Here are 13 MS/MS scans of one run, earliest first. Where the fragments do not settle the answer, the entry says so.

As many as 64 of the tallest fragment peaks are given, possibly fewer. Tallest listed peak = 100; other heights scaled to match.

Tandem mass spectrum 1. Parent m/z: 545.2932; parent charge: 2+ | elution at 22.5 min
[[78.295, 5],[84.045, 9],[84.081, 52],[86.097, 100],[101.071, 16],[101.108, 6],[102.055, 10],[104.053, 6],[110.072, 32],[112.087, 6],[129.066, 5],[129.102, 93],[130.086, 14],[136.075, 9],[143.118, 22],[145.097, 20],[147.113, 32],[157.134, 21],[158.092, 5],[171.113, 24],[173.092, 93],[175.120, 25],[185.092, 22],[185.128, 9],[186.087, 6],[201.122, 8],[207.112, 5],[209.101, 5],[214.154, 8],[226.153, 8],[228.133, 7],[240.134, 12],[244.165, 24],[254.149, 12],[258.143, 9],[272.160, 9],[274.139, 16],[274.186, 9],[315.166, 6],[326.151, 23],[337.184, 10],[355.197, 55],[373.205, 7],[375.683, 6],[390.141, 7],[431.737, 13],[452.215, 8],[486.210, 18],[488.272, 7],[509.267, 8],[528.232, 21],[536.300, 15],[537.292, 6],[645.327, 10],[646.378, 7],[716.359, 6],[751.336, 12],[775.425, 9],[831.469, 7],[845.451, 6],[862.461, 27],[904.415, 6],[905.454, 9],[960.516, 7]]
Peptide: LNSELEKEK
Chance of being right: 0.25
Ions assigned: 84.045 immonium E-H2O; 84.081 immonium K-NH3; 86.097 immonium L/I; 101.108 immonium K; 102.055 immonium E; 129.102 y1-H2O; 130.086 y1-NH3; 147.113 y1; 228.133 b2; 258.143 y2-H2O; 315.166 b3; 431.737 y7(2+); 646.378 y5; 775.425 y6; 862.461 y7

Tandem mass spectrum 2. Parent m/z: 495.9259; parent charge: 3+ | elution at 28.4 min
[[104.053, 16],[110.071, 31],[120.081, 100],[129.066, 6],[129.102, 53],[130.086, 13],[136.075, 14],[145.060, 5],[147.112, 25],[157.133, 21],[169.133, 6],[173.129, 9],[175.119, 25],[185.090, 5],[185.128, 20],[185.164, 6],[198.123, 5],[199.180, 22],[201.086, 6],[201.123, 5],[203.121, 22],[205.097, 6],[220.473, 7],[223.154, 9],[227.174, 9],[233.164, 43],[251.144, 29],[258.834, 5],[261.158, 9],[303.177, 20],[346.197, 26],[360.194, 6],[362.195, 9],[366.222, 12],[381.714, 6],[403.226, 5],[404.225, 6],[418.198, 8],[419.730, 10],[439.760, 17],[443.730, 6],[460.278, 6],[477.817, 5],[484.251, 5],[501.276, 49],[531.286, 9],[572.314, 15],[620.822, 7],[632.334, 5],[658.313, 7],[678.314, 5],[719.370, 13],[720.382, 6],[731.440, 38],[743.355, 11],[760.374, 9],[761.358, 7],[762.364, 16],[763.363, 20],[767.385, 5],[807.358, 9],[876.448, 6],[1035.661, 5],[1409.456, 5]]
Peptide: HIKEAGMFAPTQR
Chance of being right: 0.99
Explained intensity: 34%
Backbone bonds with an ion: 6 of 12
Protein match: Choline-phosphate cytidylyltransferase A (PCYT1A, P49585)
Protein positions: 184-196
Stretches of unproven order: H1-M7
Ions assigned: 104.053 immonium M; 110.071 immonium H; 120.081 immonium F; 175.119 y1; 223.154 a2; 251.144 y4(2+); 303.177 y2; 360.194 y6(2+); 404.225 y3; 484.251 y4-NH3; 501.276 y4; 572.314 y5; 767.385 b7

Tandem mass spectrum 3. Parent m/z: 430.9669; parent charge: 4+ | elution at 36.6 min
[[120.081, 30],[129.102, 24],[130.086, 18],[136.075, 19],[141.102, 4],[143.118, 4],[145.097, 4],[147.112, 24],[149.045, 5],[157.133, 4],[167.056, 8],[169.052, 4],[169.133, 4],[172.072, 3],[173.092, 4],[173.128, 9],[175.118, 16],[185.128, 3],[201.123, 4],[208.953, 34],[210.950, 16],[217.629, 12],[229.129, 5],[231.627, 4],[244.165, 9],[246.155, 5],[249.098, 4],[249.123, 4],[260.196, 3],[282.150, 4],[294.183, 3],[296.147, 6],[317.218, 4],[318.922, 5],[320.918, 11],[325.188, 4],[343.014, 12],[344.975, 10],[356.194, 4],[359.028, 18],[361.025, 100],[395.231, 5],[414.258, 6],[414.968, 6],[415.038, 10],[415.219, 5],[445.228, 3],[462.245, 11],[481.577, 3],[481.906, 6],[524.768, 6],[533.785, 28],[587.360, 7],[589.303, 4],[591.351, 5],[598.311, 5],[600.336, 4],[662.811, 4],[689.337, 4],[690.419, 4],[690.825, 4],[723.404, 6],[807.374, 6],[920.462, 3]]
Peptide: M(ox)LQHEPDRAFYGLK
Chance of being right: 0.90
Explained intensity: 31%
Backbone bonds with an ion: 5 of 13
Protein match: Protein pelota homolog (PELO, Q9BRX2)
Protein positions: 284-297
Stretches of unproven order: M1-H4, P6-Y11
Ions assigned: 120.081 immonium F; 129.102 y1-H2O; 130.086 y1-NH3; 136.075 immonium Y; 147.112 y1; 260.196 y2; 317.218 y3; 325.188 b3-CH4SO; 356.194 y9(3+); 414.968 precursor-CH4SO(4+); 415.219 precursor-CH4SO(4+)+i; 462.245 b4-CH4SO; 533.785 y9(2+); 589.303 y10-H2O(2+); 598.311 y10(2+)

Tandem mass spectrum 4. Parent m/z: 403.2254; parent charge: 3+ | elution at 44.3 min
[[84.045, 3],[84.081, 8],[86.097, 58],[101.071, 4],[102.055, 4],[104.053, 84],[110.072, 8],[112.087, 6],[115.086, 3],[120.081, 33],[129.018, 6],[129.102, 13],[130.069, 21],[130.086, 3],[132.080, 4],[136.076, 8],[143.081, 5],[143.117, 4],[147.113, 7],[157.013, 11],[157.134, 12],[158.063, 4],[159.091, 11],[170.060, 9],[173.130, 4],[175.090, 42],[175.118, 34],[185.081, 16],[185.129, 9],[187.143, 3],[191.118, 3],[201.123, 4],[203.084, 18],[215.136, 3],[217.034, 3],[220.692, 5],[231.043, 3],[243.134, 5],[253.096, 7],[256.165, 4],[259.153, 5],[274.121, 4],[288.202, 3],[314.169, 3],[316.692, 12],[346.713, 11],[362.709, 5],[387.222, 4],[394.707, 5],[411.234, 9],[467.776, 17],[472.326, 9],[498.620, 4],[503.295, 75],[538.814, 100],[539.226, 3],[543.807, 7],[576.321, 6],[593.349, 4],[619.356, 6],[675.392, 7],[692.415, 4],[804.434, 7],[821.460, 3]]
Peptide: MAALEVYVRR
Chance of being right: 0.99
Explained intensity: 68%
Backbone bonds with an ion: 7 of 9
Protein match: Acetyl-CoA carboxylase 1 (ACACA, Q13085)
Protein positions: 1147-1156
Stretches of unproven order: Y7-R9
Ions assigned: 84.045 immonium E-H2O; 86.097 immonium L/I; 102.055 immonium E; 104.053 immonium M; 112.087 immonium R-NH3; 115.086 internal-AA-CO; 136.076 immonium Y; 143.081 internal-AA; 157.134 internal-AL-CO; 175.090 a2; 175.118 y1; 185.129 internal-AL; 203.084 b2; 215.136 internal-LE-CO; 243.134 internal-LE; 256.165 internal-AAL; 274.121 b3; 314.169 internal-ALE; 346.713 y5(2+); 411.234 y6(2+); 467.776 y7(2+); 503.295 y8(2+); 538.814 y9(2+); 576.321 y4-NH3; 593.349 y4; 675.392 y5-NH3; 692.415 y5; 804.434 y6-NH3; 821.460 y6

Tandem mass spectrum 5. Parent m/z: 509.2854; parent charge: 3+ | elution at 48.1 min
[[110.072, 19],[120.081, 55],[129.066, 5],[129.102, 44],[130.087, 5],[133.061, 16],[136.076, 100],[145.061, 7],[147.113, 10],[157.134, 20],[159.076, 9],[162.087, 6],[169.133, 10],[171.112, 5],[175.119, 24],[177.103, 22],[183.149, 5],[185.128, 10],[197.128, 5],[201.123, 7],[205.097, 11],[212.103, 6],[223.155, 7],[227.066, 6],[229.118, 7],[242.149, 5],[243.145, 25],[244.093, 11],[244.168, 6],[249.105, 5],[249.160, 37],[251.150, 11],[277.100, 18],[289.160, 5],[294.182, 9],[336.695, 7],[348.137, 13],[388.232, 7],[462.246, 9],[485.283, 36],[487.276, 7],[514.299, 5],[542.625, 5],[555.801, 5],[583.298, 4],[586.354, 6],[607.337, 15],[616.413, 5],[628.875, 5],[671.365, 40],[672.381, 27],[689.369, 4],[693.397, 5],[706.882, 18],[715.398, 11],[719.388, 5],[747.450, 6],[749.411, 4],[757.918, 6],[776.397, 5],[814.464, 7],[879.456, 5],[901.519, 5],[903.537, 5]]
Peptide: LAGAGEEAAAIGALRR
Chance of being right: 0.90
Explained intensity: 16%
Backbone bonds with an ion: 6 of 15
Protein match: Leukocyte receptor cluster member 9 (LENG9, Q96B70)
Protein positions: 370-385
Stretches of unproven order: G5-E6, E7-R15
Ions assigned: 157.134 a2; 175.119 y1; 185.128 b2; 242.149 b3; 514.299 y10(2+); 607.337 y12(2+); 671.365 y14(2+); 706.882 y15(2+)

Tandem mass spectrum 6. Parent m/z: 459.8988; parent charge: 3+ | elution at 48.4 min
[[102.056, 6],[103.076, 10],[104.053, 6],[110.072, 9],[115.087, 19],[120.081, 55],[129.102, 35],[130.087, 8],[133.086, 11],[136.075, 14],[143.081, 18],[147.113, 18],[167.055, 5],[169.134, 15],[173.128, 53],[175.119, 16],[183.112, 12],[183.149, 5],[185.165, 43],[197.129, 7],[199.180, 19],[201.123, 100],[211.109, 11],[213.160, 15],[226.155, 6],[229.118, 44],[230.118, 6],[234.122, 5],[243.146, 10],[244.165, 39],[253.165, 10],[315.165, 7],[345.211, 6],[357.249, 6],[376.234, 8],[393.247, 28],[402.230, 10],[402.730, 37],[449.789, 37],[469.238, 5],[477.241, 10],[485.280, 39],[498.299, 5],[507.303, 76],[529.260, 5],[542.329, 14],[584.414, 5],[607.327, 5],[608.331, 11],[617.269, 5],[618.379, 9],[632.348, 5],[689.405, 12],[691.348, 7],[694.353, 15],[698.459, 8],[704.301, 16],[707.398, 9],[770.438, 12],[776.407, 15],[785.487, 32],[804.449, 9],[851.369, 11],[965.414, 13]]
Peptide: VLSLNFSECHTK
Chance of being right: 0.99
Explained intensity: 21%
Backbone bonds with an ion: 6 of 11
Protein match: Ras GTPase-activating protein-binding protein 2 (G3BP2, Q9UN86)
Protein positions: 65-76
Stretches of unproven order: V1-L2, S3-L4, E8-T11
Ions assigned: 102.056 immonium E; 110.072 immonium H; 120.081 immonium F; 129.102 y1-H2O; 130.087 y1-NH3; 147.113 y1; 185.165 a2; 213.160 b2; 617.269 y5; 704.301 y6; 851.369 y7; 965.414 y8

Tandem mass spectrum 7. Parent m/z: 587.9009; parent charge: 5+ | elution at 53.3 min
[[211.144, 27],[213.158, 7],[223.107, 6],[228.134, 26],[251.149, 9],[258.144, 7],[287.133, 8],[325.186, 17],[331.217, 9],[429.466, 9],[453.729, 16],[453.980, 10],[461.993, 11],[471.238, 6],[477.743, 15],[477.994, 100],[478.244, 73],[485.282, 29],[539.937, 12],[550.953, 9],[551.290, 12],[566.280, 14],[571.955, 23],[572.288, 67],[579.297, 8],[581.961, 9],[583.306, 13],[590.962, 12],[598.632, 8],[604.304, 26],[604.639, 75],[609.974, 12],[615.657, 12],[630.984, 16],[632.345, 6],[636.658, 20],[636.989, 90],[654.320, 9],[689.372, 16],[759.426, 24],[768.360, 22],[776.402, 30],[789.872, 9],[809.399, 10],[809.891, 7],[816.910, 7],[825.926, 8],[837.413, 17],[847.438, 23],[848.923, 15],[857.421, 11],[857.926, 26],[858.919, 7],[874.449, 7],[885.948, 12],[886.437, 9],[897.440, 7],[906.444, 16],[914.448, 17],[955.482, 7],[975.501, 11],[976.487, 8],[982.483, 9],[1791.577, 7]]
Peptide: LHSTSQNINLGPSGNPHAKPTDFDFLK
Chance of being right: 0.90
Explained intensity: 11%
Backbone bonds with an ion: 8 of 26
Protein match: Serine/threonine-protein kinase Sgk3 (SGK3, Q96BR1)
Protein positions: 140-166
Stretches of unproven order: L1-H2, S3-Q6, I8-L10, S13-P16, H17-K19, P20-K27
Ions assigned: 251.149 b2; 590.962 y16(3+); 609.974 y17(3+); 654.320 b6; 768.360 b7; 809.399 b16(2+); 837.413 y15(2+); 885.948 y16(2+); 914.448 y17(2+); 982.483 y8

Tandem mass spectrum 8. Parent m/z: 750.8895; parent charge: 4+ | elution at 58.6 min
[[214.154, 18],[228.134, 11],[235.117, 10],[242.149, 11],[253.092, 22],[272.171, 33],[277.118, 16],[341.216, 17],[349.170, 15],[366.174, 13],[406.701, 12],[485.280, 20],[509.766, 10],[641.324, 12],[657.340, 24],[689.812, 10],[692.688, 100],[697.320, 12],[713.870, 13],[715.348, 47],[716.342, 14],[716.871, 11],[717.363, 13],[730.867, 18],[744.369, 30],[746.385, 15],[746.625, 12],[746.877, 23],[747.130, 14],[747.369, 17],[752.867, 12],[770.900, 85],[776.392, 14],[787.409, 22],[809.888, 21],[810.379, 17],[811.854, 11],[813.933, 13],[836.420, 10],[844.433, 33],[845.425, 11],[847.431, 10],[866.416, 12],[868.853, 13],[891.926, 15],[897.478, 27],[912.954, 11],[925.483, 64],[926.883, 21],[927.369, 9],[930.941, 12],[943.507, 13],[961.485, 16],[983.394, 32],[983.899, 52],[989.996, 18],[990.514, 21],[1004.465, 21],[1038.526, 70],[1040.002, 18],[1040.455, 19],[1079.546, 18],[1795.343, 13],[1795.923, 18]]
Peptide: RGASQASGPLPGPHFPLPGRGEVWGPGYR
Chance of being right: 0.90
Explained intensity: 49%
Backbone bonds with an ion: 8 of 28
Protein match: Thyroid receptor-interacting protein 6 (TRIP6, Q15654)
Protein positions: 186-214
Stretches of unproven order: R1-G8, P16-R29
Ions assigned: 235.117 internal-PH; 349.170 b8-H2O(2+); 406.701 b9(2+); 641.324 y17(3+); 657.340 b14(2+); 692.688 y19(3+); 697.320 b8-H2O; 713.870 y13-NH3(2+); 715.348 b8; 730.867 b15(2+); 746.385 precursor-H2O(4+); 746.625 precursor-NH3(4+); 746.877 precursor-NH3(4+)+i; 747.130 precursor-NH3(4+)+2i; 770.900 y14(2+); 844.433 y15(2+); 897.478 a10; 912.954 y16(2+); 925.483 b10; 961.485 y17(2+); 989.996 y18(2+); 1038.526 y19(2+); 1079.546 b12

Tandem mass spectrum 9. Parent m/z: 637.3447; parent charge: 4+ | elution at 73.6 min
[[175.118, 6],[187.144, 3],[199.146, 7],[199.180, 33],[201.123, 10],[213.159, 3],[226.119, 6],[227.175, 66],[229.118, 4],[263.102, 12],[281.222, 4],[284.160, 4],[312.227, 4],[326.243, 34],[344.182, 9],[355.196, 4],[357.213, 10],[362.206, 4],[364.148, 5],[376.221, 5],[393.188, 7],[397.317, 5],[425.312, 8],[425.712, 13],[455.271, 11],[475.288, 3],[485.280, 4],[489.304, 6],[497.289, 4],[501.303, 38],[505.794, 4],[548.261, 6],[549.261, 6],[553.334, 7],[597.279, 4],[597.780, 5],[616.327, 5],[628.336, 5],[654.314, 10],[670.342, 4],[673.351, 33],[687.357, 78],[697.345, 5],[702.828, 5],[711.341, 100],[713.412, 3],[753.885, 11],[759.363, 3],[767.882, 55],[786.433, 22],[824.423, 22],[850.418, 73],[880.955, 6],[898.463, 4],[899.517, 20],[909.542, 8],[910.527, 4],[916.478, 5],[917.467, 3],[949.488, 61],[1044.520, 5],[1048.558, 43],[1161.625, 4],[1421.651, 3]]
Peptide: DLENGSHIRGDINILLIGDPSVAK
Chance of being right: 0.90
Explained intensity: 36%
Backbone bonds with an ion: 10 of 23
Protein match: DNA replication licensing factor MCM3 (MCM3, P25205)
Protein positions: 328-351
Stretches of unproven order: D1-L2, E3-D11, P20-K24
Ions assigned: 201.123 a2; 229.118 b2; 284.160 internal-PSV; 355.196 internal-PSVA; 501.303 y5; 597.780 b11(2+); 616.327 y6; 654.314 b12(2+); 673.351 y7; 702.828 b13-NH3(2+); 711.341 b13(2+); 759.363 b14-NH3(2+); 767.882 b14(2+); 786.433 y8; 824.423 b15(2+); 880.955 b16(2+); 899.517 y9
Probably co-isolated: LLVVYPWTQR/2 at m/z 637.87, with 175.118 y1; 227.175 b2; 326.243 b3; 425.312 b4; 687.357 y5; 850.418 y6; 949.488 y7; 1048.558 y8

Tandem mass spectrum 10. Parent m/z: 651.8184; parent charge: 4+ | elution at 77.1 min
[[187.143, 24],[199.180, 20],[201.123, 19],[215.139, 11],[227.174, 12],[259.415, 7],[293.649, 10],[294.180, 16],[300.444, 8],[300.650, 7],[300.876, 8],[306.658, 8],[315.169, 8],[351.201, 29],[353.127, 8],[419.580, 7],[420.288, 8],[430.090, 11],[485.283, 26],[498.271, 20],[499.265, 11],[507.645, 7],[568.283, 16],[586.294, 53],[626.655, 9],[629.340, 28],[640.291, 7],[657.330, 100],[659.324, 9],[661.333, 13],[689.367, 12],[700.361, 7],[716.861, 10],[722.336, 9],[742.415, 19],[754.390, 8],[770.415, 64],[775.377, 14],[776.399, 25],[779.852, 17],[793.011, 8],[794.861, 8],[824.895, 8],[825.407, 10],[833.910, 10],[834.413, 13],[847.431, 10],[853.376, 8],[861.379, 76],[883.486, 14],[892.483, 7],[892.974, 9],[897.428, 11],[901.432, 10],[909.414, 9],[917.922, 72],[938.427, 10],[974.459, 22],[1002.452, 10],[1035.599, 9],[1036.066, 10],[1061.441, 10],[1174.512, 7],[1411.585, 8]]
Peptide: DRLNSAIIYDRDFSYNYFGFK
Chance of being right: 0.99
Explained intensity: 62%
Backbone bonds with an ion: 14 of 20
Protein match: Ribonucleoside-diphosphate reductase large subunit (RRM1, P23921)
Protein positions: 129-149
Stretches of unproven order: D1-N4, R11-D12, F13-S14, F20-K21
Ions assigned: 199.180 internal-II-CO; 227.174 internal-II; 293.649 b5(2+); 294.180 y2; 351.201 y3; 498.271 y4; 499.265 b4; 568.283 b5-H2O; 586.294 b5; 657.330 b6; 661.333 y5; 716.861 b12(2+); 722.336 y11(2+); 742.415 a7; 770.415 b7; 775.377 y6; 779.852 y12(2+); 824.895 b14-H2O(2+); 825.407 b14-NH3(2+); 833.910 b14(2+); 834.413 b14(2+)+i; 861.379 y13(2+); 909.414 y14-NH3(2+); 917.922 y14(2+); 938.427 y7; 974.459 y15(2+)

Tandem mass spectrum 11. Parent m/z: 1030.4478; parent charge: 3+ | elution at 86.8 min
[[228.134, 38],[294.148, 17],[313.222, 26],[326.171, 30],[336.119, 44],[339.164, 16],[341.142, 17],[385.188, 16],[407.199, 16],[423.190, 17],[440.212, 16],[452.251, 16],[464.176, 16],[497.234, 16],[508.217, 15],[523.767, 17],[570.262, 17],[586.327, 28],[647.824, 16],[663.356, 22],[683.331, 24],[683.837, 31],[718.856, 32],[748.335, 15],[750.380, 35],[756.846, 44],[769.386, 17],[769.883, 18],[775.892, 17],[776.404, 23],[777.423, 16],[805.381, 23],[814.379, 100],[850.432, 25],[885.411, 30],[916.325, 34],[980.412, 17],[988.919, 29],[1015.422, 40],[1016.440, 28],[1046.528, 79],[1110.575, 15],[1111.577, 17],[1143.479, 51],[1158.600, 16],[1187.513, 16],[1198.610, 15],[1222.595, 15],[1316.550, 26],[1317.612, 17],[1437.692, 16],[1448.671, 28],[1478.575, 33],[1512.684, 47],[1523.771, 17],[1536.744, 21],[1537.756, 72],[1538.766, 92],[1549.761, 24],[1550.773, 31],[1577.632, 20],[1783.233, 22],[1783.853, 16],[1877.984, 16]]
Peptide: SPVDESGDEVQYGDVPVENGMAPFFEM(ox)K
Chance of being right: 0.90
Explained intensity: 38%
Backbone bonds with an ion: 12 of 27
Protein match: Palladin (PALLD, Q8WX93)
Protein positions: 979-1006
Stretches of unproven order: S1-V10, Y12-D14, P16-V17, N19-G20, P23-F24, M27-K28
Ions assigned: 294.148 y2; 326.171 internal-PVE; 336.119 internal-YGD; 423.190 y3; 440.212 internal-PVEN; 464.176 internal-QYGD; 497.234 internal-PVENG; 570.262 y4; 748.335 y13-NH3(2+); 750.380 y6-CH4SO; 756.846 y13(2+); 814.379 y6; 885.411 y7; 1015.422 b10; 1016.440 y8; 1143.479 b11; 1187.513 y10; 1316.550 y11; 1478.575 b14; 1512.684 y13; 1577.632 b15

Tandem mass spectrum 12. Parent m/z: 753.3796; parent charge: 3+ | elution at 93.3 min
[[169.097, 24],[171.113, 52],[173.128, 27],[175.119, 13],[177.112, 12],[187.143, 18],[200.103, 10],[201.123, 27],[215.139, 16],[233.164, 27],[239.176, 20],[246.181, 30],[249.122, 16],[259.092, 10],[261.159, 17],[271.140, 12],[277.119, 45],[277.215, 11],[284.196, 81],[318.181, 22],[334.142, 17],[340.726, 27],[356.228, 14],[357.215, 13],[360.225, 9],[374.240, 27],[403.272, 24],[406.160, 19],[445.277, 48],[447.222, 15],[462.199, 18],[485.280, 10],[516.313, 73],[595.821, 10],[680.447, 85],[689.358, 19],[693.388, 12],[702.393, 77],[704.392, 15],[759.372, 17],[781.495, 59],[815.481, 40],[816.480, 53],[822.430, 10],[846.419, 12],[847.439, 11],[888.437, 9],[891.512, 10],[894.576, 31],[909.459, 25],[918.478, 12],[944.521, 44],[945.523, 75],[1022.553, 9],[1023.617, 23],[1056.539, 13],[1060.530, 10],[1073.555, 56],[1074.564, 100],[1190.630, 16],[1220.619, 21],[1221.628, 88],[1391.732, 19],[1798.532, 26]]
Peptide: YTLTMEDLTPALSEYGINVK
Chance of being right: 0.90
Explained intensity: 7%
Backbone bonds with an ion: 7 of 19
Protein match: Transcription initiation factor TFIID subunit 10 (TAF10, Q12962)
Protein positions: 193-212
Stretches of unproven order: Y1-T9, P10-A11, Y15-I17, V19-K20
Ions assigned: 246.181 y2; 360.225 y3; 595.821 y11(2+); 693.388 y6; 822.430 y7; 909.459 y8; 1022.553 y9; 1190.630 y11
Probably co-isolated: LGLFEELWAAQVK/2 at m/z 752.41, with 171.113 b2; 284.196 b3; 374.240 y3; 445.277 y4; 516.313 y5; 702.393 y6; 1073.555 y9; 1220.619 y10

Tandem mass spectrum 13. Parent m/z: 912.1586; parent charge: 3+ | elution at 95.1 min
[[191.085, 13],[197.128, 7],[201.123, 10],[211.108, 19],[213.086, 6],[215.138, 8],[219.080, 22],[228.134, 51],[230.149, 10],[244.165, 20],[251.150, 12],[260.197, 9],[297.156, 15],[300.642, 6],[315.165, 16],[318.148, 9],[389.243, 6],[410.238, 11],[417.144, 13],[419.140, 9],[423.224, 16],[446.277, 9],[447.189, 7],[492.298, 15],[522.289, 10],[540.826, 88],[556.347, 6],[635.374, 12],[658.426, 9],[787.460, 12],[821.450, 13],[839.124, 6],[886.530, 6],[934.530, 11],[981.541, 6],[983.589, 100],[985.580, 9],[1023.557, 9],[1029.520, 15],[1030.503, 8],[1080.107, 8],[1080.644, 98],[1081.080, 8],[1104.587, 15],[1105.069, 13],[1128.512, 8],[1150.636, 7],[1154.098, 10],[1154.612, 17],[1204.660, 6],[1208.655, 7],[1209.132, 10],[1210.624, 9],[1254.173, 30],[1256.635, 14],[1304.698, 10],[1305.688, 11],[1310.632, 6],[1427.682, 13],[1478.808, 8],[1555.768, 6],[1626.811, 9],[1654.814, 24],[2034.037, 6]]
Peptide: VQSLVDTIREDPDSVPPIDVLWIK
Chance of being right: 0.99
Explained intensity: 63%
Backbone bonds with an ion: 12 of 23
Protein match: Sulfiredoxin-1 (SRXN1, Q9BYN0)
Protein positions: 62-85
Stretches of unproven order: V1-Q2, D6-D11, P12-S14, I18-D19, V20-L21, I23-K24
Ions assigned: 197.128 internal-VP; 201.123 internal-SL; 211.108 b2-NH3; 213.086 internal-DP; 215.138 internal-TI; 228.134 b2; 260.197 y2; 297.156 b3-H2O; 315.165 b3; 410.238 b4-H2O; 423.224 internal-PPID; 446.277 y3; 492.298 y8(2+); 522.289 internal-PPIDV; 540.826 y9(2+); 635.374 internal-PPIDVL; 658.426 y5; 886.530 y7; 983.589 y8; 1030.503 b19-NH3(2+); 1080.644 y9; 1104.587 y19(2+); 1154.098 y20(2+); 1254.173 y22(2+); 1256.635 b11; 1478.808 y13; 1555.768 b14; 1654.814 b15

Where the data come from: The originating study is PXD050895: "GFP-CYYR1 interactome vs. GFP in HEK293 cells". Source species: Homo sapiens. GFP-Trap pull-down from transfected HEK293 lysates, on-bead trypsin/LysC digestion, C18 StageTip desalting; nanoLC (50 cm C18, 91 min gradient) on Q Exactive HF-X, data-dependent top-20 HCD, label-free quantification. Proteins were proteolysed with trypsin. The fragmentation method was HCD, and the measurements were made on Q Exactive HF-X.